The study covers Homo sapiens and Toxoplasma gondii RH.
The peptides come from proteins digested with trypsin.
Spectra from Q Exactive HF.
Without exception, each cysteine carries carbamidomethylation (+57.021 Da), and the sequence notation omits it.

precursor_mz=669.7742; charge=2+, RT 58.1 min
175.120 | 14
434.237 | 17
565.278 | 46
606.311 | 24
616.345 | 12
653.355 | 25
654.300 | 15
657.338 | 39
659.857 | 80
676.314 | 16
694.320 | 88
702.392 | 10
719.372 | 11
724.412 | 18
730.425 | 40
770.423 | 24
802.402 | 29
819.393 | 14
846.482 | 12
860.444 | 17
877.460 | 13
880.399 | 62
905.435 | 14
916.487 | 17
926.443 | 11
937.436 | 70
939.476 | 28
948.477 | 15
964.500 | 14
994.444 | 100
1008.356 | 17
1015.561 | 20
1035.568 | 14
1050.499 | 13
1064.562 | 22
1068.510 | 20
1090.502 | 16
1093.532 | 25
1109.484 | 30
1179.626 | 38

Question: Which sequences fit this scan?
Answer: GGDDGGWEMATSR
Reliability: secure, 99%
Could also be: none in contention

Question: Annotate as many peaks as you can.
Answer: 175.120 -> y1, 434.237 -> y4, 565.278 -> y5, 694.320 -> y6, 880.399 -> y7, 994.444 -> y9, 676.314 -> y6-H2O